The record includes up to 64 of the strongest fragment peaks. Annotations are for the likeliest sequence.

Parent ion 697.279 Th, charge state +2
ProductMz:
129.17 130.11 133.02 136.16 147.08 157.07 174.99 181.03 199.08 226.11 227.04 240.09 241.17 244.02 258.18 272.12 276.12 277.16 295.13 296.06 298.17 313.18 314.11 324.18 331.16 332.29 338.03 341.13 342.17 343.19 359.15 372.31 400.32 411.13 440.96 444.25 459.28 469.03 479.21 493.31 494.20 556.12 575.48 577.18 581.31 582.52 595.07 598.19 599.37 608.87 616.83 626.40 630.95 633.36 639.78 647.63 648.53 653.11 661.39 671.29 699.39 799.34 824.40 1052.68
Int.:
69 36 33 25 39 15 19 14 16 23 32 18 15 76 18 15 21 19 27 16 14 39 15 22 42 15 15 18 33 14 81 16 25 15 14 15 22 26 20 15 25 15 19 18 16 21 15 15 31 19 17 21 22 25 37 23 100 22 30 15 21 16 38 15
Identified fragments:
* 147.08 = y1+
* 639.78 = y10++
* 244.02 = b2+
* 359.15 = b3+
* 129.17 = y1-H2O+
* 411.13 = y3-H2O+
* 459.28 = y4-H3PO4+
* 661.39 = y6-H3PO4+
* 824.40 = y7-H3PO4+
* 226.11 = b2-H2O+
* 227.04 = b2-NH3+
* 341.13 = b3-H2O+
* 342.17 = b3-NH3+
* 444.25 = a4+
* 331.16 = a3+ or y3-H3PO4+
* 648.53 = precursor-H3PO4++
* 136.16 = imm. Y
Candidate: DQDLYSDKS[Phospho]DK (probable, 95%)
PTMs: phosphorylation on S9 | Molecular formula: C54H85N14O27P | Calculated monoisotopic mass: 1392.5446 Da | Cleavages seen: 4 of 10 | Species: Mus musculus | Order not shown by the fragments: L4-D10

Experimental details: In terms of species, the sample is from Mus musculus. These spectra were measured on Orbitrap Fusion Lumos. Fragments were measured at unit resolution, so match them within 0.5 m/z.